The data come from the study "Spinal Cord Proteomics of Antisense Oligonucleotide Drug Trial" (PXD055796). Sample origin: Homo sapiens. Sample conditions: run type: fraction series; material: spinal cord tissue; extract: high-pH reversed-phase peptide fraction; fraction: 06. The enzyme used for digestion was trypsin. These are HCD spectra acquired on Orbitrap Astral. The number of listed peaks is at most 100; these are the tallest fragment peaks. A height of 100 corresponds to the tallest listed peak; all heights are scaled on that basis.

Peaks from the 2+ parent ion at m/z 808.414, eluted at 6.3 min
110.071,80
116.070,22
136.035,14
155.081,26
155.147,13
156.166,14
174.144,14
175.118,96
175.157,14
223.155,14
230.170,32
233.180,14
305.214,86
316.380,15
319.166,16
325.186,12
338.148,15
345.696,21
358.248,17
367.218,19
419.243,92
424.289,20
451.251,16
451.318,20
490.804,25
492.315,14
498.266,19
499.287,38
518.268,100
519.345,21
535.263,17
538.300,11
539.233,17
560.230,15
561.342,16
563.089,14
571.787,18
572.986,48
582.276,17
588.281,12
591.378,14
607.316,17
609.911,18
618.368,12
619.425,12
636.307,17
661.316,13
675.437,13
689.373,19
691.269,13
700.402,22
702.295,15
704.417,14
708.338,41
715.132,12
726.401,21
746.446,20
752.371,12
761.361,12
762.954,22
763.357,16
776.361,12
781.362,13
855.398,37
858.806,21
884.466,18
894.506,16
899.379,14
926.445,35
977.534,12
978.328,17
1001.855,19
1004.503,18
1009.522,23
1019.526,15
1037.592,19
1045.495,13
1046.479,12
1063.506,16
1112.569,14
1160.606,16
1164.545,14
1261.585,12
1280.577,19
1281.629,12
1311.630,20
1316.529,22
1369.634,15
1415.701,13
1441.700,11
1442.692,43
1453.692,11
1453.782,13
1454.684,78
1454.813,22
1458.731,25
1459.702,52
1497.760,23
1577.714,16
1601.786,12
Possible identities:
1. (tmtpro)-FTHAFSSDLMR 0.99
Modifications: a TMTpro tag on the N-terminus | Elemental formula: C66[13C]7H111N17[15N]2O20S | Matched intensity: 26% | From protein: Fructose-2,6-bisphosphatase TIGAR (TIGAR, Q9NQ88) | Protein's organism: Homo sapiens
Peak labels:
H immonium: 110.071
y1: 175.118
whole tag: 305.214
y3: 419.243
a1: 424.289
b6^2+: 498.266
y6: 708.338
y7: 855.398
y8: 926.445
b6-18: 977.534
y9-18: 1045.495
y9-17: 1046.479
y9: 1063.506
y10: 1164.545
b10: 1441.700